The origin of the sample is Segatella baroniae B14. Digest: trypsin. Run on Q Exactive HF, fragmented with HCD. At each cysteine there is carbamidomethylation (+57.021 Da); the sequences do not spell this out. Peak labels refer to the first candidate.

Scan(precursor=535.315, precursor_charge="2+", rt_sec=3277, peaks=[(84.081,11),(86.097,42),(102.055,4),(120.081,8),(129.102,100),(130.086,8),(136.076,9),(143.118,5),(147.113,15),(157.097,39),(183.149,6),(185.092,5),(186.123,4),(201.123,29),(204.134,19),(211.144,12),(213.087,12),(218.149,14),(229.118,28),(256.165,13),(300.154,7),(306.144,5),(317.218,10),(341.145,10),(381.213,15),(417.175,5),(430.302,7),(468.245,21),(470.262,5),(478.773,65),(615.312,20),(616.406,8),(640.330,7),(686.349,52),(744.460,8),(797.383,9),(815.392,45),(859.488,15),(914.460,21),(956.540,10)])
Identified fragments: 147.113 = y1+ +K, 204.134 = y2+ +G, 317.218 = y3+ +L, 430.302 = y4+ +L, 616.406 = y6+ +SV, 744.460 = y7+ +Q, 859.488 = y8+ +D, 956.540 = y9+ +P, 478.773 = y9++, 211.144 = b2+ +IP, 640.330 = b6+, 129.102 = y1-H2O+, 130.086 = y1-NH3+, 186.123 = y2-H2O+, 470.262 = y9-NH3++, 183.149 = a2+, 341.145 = internal PDQ, 84.081 = imm K-NH3, 86.097 = imm L/I
Suggested sequence: IPDQSVLLGK (confident, 99%)
Share of listed intensity explained: 50% | Backbone bonds with an ion: 8 of 9 | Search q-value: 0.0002 | Protein: Uncharacterized protein (PBR_1226, D8DV26) | Location: 369-378 | Organism: Segatella baroniae | Neutral mass: 1068.615 Da
Further peaks fit a co-eluting peptide: GVVEAFSYAK (2+, m/z 535.78): 157.097 = b2+, 218.149 = y2+, 256.165 = b3+, 381.213 = y3+, 468.245 = y4+, 615.312 = y5+, 686.349 = y6+, 815.392 = y7+, 914.460 = y8+